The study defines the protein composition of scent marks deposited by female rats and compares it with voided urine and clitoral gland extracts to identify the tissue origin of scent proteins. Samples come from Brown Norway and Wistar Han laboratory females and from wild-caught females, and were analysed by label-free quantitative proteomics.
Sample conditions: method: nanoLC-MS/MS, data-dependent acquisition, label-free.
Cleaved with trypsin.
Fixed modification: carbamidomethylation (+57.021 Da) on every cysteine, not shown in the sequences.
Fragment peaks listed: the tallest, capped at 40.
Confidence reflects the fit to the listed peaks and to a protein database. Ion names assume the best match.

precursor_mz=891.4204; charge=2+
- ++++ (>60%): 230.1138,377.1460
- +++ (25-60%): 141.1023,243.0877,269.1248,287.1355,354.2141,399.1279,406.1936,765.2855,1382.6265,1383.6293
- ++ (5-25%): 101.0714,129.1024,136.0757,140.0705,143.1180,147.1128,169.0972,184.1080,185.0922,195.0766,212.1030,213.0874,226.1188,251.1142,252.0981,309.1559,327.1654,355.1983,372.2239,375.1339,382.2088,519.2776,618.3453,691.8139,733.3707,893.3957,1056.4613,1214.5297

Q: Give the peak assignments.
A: 147.1128: y1 +K; 406.1936: y4 +SGD; 519.2776: y5 +I; 618.3453: y6 +V; 733.3707: y7 +D; 893.3957: y8 +C; 1056.4613: y9 +Y; 1214.5297: y11 +GT; 1382.6265: y13 +PA; 691.8139: y13^2; 230.1138: b2 +QT; 287.1355: b3 +G; 129.1024: y1-H2O; 212.1030: b2-H2O; 213.0874: b2-NH3; 269.1248: b3-H2O; 382.2088: b4-H2O; 101.0714: a1; 141.1023: PA-CO internal; 169.0972: PA internal; 226.1188: PAG internal; 327.1654: PAGT internal; 375.1339: CDV internal; 136.0757: imm Y; 1383.6293: y13+i

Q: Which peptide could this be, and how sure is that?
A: QTGLPAGTYCDVISGDK
Certainty: very high
Also possible: none